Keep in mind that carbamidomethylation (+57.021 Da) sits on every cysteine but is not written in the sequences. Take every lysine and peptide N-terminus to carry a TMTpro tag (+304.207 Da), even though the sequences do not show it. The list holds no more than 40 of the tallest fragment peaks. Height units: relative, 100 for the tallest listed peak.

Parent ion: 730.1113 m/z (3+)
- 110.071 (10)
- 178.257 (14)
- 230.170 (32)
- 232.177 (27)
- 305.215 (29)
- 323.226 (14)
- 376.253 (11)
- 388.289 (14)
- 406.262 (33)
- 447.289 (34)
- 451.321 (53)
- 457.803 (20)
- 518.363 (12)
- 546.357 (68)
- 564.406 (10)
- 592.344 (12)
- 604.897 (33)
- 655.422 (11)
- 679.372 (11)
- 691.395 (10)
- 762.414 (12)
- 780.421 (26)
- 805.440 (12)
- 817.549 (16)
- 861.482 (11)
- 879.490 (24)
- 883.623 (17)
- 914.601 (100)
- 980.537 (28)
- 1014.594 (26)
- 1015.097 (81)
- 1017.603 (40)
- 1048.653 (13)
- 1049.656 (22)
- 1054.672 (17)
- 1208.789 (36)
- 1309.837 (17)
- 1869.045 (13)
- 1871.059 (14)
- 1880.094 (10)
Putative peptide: TWSTVTPEVKK
How sure: high
Alternatives: -
PTMs: only the fixed ones
Elemental formula: C82[13C]21H169N17[15N]6O27
Calculated mass: 2187.3085 Da
Error: +1.6 ppm
Share of listed intensity explained: 36%
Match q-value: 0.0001
Taxon: Mus musculus
Measured neutral mass: 2187.312 Da
Fragment matches: 305.22 = intact tag; 406.26 = b1+; 451.32 = y1+; 592.34 = b2+; 604.90 = y5++; 655.42 = y6++; 679.37 = b3+; 762.41 = b4-H2O+; 780.42 = b4+; 861.48 = b5-H2O+; 879.49 = b5+; 883.62 = y2+; 980.54 = b6+; 1208.79 = y5+; 1309.84 = y6+

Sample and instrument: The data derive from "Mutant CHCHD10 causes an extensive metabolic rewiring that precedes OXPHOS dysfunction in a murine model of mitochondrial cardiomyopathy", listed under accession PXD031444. The sample was taken from Mus musculus. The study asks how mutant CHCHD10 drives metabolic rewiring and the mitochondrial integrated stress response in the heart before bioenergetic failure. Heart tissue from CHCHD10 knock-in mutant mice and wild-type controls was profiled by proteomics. Sample conditions: material: heart. The digesting enzyme was trypsin. Instrument: Orbitrap Fusion Lumos, HCD.